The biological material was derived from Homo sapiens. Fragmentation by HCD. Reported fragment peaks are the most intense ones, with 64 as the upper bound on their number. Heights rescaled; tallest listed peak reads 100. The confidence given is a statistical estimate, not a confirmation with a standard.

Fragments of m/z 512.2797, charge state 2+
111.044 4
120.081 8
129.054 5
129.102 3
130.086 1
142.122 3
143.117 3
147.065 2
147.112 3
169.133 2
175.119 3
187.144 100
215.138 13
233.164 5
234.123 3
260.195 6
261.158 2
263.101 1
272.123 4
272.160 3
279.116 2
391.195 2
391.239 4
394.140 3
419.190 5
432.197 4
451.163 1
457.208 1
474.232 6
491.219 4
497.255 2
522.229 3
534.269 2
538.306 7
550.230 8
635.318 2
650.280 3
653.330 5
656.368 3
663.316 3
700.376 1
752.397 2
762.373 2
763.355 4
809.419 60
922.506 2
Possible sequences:
1. TIGVDFMIK | 99%
Modifications: none; Elemental formula: C47H78N10O13S; Monoisotopic mass: 1022.5471 Da; Mass error: -2.2 ppm; Share of listed intensity explained: 74%; From protein: Ras-related protein Rab-30 (RAB30, Q15771); Species: Homo sapiens; Observed mass: 1022.545 Da; Order taken from the database: none
Peaks accounted for: imm F at 120.081; y1-H2O at 129.102; y1-NH3 at 130.086; y1 at 147.112; a2 at 187.144; b2 at 215.138; y2 at 260.195; internal DF at 263.101; internal GVD at 272.123; b3 at 272.160; internal FM at 279.116; y3 at 391.239; internal DFM at 394.140; internal GVDF at 419.190; y4 at 538.306; y5-H2O at 635.318; y5 at 653.330; y6 at 752.397; y7 at 809.419; y8 at 922.506